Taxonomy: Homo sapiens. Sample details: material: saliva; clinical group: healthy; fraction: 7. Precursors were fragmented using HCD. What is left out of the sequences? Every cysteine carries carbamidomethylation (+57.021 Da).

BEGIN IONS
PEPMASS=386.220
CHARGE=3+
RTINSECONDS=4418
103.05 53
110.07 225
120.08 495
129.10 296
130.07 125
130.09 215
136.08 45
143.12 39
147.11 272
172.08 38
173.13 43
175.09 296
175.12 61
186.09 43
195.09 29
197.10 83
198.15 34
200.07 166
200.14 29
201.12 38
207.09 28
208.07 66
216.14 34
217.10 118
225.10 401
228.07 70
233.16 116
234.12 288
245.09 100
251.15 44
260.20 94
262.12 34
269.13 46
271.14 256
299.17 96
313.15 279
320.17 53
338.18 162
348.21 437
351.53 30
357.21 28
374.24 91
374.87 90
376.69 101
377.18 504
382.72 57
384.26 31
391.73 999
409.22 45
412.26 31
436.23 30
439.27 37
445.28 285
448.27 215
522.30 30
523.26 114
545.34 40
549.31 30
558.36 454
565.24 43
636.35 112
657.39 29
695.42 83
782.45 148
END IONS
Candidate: NFISHLANIK
Posterior probability: 99%
Not ruled out: n/a
PTMs: none; Molecular formula: C53H85N15O14; Calculated monoisotopic mass: 1155.6400 Da; Explained intensity: 66%; Bond coverage: 8 of 9; Protein match: Carbonic anhydrase 6 (CA6, P23280); Residues: 179-188; Protein's organism: Homo sapiens; Neutral mass: 1155.638 Da
Annotation: 110.07 (immonium H), 120.08 (immonium F), 129.10 (y1-H2O), 130.09 (y1-NH3), 147.11 (y1), 173.13 (IS-CO internal), 186.09 (AN internal), 197.10 (SH-CO internal), 201.12 (IS internal), 207.09 (SH-H2O internal), 225.10 (SH internal), 234.12 (a2), 245.09 (b2-NH3), 251.15 (HL internal), 260.20 (y2), 262.12 (b2), 299.17 (LAN internal), 320.17 (ISH-H2O internal), 338.18 (ISH internal), 348.21 (y6²⁺), 357.21 (y3-NH3), 374.24 (y3), 382.72 (y7-H2O²⁺), 391.73 (y7²⁺), 409.22 (SHLA internal), 412.26 (LANI internal), 436.23 (HLAN internal), 439.27 (y8-H2O²⁺), 445.28 (y4), 448.27 (y8²⁺), 558.36 (y5), 695.42 (y6), 782.45 (y7)